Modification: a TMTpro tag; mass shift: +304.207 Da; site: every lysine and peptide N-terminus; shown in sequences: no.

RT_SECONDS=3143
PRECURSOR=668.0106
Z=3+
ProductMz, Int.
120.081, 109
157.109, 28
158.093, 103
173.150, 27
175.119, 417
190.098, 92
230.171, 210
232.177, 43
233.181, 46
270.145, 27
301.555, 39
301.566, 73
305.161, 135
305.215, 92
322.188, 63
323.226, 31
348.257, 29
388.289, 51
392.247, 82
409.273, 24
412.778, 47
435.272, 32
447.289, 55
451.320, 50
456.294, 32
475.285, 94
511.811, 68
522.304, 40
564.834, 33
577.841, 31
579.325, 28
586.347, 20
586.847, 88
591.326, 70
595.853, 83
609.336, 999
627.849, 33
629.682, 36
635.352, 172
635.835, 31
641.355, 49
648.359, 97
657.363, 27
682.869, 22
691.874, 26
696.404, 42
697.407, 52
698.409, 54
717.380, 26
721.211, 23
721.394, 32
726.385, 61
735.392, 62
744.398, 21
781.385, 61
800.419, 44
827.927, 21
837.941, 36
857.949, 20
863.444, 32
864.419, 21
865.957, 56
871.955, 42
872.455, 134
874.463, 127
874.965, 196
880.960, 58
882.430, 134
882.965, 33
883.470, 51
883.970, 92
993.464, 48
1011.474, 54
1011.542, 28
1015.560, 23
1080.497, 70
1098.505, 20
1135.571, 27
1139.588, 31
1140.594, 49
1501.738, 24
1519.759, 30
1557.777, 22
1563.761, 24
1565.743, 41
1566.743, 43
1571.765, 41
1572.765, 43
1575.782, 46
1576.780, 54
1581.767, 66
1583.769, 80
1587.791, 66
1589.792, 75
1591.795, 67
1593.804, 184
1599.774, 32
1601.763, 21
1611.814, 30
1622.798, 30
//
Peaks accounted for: 175.119: y1+; 322.188: y2+; 435.272: y3+; 522.304: y4+; 609.336: y5+; 781.385: y7+; 882.430: y8+; 1011.474: y9+; 392.247: b1+; 412.778: b2++; 157.109: y1-H2O+; 158.093: y1-NH3+; 305.161: y2-NH3+; 591.326: y5-H2O+; 864.419: y8-H2O+; 993.464: y9-H2O+; 1080.497: y10-H3PO4+; 447.289: b3-H3PO4++; 511.811: b4-H3PO4++; 648.359: b7-H3PO4++; 691.874: b8-H3PO4++; 735.392: b9-H3PO4++; 635.352: p-H3PO4+++; 120.081: F immonium; 305.215: cleaved tag
Putative peptide: SKS(+79.97)ETGDSSIFR
Assignment confidence: 0.98
Share of listed intensity explained: 45%; Cleavages seen: 10 of 11; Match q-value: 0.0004; Taxon: Mus musculus; Precursor neutral mass: 2001.010 Da

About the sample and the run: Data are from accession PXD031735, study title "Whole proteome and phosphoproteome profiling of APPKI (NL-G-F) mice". Species of origin: Mus musculus. Experimental condition: material: brain. Proteolytic enzyme: trypsin. Spectra were recorded on Q Exactive HF using HCD fragmentation.